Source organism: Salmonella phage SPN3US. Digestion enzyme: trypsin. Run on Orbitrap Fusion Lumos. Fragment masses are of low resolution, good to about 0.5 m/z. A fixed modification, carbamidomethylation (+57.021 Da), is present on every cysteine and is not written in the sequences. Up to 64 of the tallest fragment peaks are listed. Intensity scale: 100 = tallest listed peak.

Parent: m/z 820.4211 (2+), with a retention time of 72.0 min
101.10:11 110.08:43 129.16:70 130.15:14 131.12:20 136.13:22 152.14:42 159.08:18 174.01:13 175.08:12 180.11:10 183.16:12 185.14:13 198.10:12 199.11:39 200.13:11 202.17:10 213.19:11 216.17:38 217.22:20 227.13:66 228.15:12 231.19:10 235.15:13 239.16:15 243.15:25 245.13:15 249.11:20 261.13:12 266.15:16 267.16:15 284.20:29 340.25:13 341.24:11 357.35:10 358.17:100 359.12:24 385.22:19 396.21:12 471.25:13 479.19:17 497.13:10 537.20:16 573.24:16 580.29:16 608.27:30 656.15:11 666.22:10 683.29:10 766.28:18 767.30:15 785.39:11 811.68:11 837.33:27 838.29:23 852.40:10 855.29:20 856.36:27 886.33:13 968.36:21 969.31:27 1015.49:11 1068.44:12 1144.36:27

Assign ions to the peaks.
261.13 [y2], 358.17 [y3], 573.24 [y5], 785.39 [y7], 856.36 [y8], 180.11 [b1], 396.21 [b3], 497.13 [b4], 683.29 [b5], 855.29 [b7], 968.36 [b8], 243.15 [y2-18], 249.11 [b2-18], 766.28 [b6-18], 837.33 [b7-18], 152.14 [a1], 239.16 [a2], 479.19 [b4-18 or y9^2], 811.68 [p-18^2], 110.08 [immonium H], 159.08 [immonium W], 359.12 [y3 iso1]

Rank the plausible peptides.
[Acetyl]-HSETWTALVSKPEL
How sure: probable, 85%

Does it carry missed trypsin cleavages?
No, none.

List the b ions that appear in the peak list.
b1, b3, b4, b5, b7 and b8.

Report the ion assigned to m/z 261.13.
At m/z 261.13: y2, corresponding to the last 2 residues (EL), charge 1+.

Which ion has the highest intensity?
Peak m/z 358.17 -> y3: the last 3 residues (PEL), charge 1+.